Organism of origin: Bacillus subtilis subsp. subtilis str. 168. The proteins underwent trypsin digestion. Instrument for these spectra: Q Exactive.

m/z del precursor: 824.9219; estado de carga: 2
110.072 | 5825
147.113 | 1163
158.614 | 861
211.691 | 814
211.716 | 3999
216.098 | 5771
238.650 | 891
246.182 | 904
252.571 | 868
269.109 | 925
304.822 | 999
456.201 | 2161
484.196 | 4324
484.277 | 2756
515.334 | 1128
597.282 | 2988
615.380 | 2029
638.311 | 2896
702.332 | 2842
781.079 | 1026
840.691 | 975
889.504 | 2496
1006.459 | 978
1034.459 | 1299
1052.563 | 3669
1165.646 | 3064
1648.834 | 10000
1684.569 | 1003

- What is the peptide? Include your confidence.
  TNMHLYHHLQQVK (almost certain)

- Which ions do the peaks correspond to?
  1648.834 [prec], 110.072 [imm. H], 216.098 [b2], 484.196 [b4], 1052.563 [y8], 1165.646 [y9], 597.282 [b5], 638.311 [b10^2], 702.332 [b11^2], 889.504 [y7], 456.201 [a4], 615.380 [y5], 1034.459 [b8], 147.113 [y1], 269.109 [internal MH], 246.182 [y2]

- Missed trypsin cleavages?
  No site was missed.

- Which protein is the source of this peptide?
  Probable oxidoreductase YyaE (yyaE, P37519), residues 173 to 185.

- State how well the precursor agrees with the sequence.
  Calculated m/z 824.9225 implies an error of -0.7 ppm.